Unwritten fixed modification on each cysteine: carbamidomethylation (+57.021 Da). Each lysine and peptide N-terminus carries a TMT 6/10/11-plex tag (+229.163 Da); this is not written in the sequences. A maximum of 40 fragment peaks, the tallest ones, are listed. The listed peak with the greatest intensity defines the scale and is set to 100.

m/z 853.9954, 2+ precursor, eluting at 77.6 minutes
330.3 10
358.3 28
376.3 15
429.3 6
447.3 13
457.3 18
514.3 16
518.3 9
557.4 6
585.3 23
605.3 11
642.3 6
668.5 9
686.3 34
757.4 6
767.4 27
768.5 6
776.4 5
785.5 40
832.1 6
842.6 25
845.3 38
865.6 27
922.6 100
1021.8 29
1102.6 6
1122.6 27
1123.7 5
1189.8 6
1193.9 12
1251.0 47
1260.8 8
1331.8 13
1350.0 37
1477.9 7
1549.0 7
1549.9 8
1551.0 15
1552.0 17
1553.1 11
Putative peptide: QVGATVGPYSAAK
Estimated confidence: very high
Mods: only the fixed ones
Share of listed intensity explained: 87%
Backbone bonds with an ion: 11 of 12
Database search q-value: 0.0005
Specificity: one end was not made by the enzyme
Fragment assignments:
330.3 10 a1
358.3 28 b1
376.3 15 y1
429.3 6 ?
447.3 13 y2
457.3 18 b2
514.3 16 b3
518.3 9 y3
557.4 6 a4
585.3 23 b4
605.3 11 y4
642.3 6 ?
668.5 9 b5-H2O
686.3 34 b5
757.4 6 a6
767.4 27 b6-H2O
768.5 6 ?
776.4 5 ?
785.5 40 b6
832.1 6 ?
842.6 25 b7
845.3 38 parent-H2O^2
865.6 27 y6
922.6 100 y7
1021.8 29 y8
1102.6 6 b9
1122.6 27 y9
1123.7 5 y9 13C
1189.8 6 b10
1193.9 12 y10
1251.0 47 y11
1260.8 8 b11
1331.8 13 b12
1350.0 37 y12
1477.9 7 ?
1549.0 7 ?
1549.9 8 ?
1551.0 15 ?
1552.0 17 ?
1553.1 11 ?

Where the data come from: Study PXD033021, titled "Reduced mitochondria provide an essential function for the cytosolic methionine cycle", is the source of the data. Organism(s): Paratrimastix pyriformis. Experimental condition: material: cells; tmt channels: differential centrifugation subcellular fractions (LOPIT). The protein sample was treated with trypsin for digestion. The mass spectrometer used was Orbitrap Fusion, with CID as the fragmentation method. Fragments were measured at unit resolution, so match them within 0.5 m/z.